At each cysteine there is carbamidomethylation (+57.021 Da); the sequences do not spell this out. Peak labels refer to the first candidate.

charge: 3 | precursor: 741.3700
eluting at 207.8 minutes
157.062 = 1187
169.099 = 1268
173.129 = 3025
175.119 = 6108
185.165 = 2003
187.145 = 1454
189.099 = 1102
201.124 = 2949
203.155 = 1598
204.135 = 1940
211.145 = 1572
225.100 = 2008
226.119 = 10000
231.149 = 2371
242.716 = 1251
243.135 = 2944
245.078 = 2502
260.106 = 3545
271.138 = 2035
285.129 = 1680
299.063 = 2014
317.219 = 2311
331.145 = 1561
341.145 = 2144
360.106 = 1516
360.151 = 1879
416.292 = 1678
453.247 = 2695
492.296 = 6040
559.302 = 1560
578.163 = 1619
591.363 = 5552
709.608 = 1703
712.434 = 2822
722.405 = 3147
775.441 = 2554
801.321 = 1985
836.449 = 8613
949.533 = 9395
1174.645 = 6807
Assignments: 175.12 -> y(1); 492.30 -> y(4); 591.36 -> y(5); 722.41 -> y(6); 836.45 -> y(7); 949.53 -> y(8); 1174.65 -> y(10); 260.11 -> b(2); 331.15 -> b(3); 226.12 -> int PQ; 243.14 -> int LE; 453.25 -> int PQLN
Proposed peptide: MQAQAMLEGSPQLNMVGLFR picked at isotope +1 - good, 90%
Modifications: none
Formula: C95H157N27O28S3
Theoretical neutral mass: 2220.0854 Da
Source protein: Mitochondrial adenyl nucleotide antiporter SLC25A24 (SLC25A24, Q6NUK1)
Position in protein: 413-432
Taxon: Homo sapiens
Measured neutral mass: 2221.088 Da (M+1 peak)
Stretches of unproven order: M1-Q2, Q4-S10, P11-Q12, G17-F19

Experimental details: The sample originates from Homo sapiens. Digestion was done with trypsin. Tandem mass spectra were obtained by HCD.